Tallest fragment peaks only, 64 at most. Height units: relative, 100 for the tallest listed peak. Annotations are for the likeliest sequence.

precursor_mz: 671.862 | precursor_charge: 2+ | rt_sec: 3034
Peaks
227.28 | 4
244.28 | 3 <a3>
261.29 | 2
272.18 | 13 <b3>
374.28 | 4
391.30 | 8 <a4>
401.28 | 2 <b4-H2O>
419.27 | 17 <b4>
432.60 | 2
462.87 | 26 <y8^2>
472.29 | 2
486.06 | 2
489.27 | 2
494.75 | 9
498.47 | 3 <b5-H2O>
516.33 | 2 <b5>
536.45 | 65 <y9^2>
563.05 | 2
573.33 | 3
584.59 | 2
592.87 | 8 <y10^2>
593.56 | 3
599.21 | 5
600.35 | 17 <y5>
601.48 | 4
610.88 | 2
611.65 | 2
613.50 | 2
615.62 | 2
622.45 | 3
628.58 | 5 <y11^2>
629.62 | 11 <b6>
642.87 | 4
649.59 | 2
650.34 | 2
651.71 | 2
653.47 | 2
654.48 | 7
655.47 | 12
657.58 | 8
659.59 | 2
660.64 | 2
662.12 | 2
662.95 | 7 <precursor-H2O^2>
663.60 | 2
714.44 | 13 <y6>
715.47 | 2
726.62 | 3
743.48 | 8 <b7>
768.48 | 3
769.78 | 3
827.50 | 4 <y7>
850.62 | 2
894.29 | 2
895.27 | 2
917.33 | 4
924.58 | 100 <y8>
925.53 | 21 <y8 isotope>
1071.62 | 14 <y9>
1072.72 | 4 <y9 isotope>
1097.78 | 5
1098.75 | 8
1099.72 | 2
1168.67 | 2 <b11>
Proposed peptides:
1) SAIFPLNPAQER: confident, 99%
Modified residues: none; Theoretical neutral mass: 1341.7041 Da; Share of listed intensity explained: 72%; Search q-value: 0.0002; Order taken from the database: P8-E11

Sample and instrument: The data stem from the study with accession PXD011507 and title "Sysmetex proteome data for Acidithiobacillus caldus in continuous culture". Biological source: Acidithiobacillus caldus. Digest: trypsin. Data were collected with CID fragmentation on LTQ Orbitrap Elite. Low-resolution MS/MS; allow 0.5 m/z on fragment masses.